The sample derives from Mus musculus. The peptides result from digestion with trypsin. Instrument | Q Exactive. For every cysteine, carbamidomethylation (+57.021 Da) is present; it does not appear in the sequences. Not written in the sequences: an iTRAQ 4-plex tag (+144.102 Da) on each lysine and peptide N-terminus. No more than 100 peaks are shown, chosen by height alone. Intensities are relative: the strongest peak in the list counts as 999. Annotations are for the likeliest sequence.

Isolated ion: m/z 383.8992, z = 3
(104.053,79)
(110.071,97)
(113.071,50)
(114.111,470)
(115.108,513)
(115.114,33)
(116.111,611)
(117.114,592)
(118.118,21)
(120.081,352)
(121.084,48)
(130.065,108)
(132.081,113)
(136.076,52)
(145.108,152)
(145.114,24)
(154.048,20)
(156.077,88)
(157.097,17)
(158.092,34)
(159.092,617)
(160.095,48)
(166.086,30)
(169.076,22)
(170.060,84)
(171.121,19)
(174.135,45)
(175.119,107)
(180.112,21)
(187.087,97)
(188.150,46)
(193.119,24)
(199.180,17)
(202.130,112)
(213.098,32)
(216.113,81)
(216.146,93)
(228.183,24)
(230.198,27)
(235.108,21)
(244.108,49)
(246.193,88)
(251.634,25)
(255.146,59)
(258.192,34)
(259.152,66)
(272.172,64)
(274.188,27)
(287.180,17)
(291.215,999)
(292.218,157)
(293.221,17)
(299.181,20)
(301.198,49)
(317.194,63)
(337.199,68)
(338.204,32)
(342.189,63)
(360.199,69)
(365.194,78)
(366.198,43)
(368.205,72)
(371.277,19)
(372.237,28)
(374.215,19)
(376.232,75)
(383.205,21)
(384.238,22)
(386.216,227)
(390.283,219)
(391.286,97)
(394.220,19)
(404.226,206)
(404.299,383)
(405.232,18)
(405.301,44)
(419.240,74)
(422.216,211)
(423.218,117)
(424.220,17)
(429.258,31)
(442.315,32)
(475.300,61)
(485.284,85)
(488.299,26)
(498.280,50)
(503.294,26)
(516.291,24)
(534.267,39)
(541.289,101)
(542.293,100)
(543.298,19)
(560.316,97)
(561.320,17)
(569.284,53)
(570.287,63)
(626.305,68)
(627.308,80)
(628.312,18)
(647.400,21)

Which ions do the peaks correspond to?
291.215  y_1
404.299  y_2
647.400  y_4
216.146  b_1
317.194  b_2
404.226  b_3
503.294  b_4
560.316  b_5
274.188  y_1-NH3
287.180  y_3-NH3(2+)
299.181  b_2-H2O
386.216  b_3-H2O
485.284  b_4-H2O
188.150  a_1
376.232  a_3
475.300  a_4
157.097  internal VG
216.113  internal GW-CO
244.108  internal GW
159.092  immonium W
145.108  cleaved tag
114.111  reporter
115.108  reporter
115.114  reporter
116.111  reporter
117.114  reporter
118.118  reporter+i
160.095  immonium W+i
292.218  y_1+i
293.221  y_1+2i
405.232  b_3+i
405.301  y_2+i
561.320  b_5+i

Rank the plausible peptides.
1. ATSVGWLK (confidence 0.99)

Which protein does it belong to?
Choline dehydrogenase, mitochondrial (Chdh, Q8BJ64), residues 431 to 438.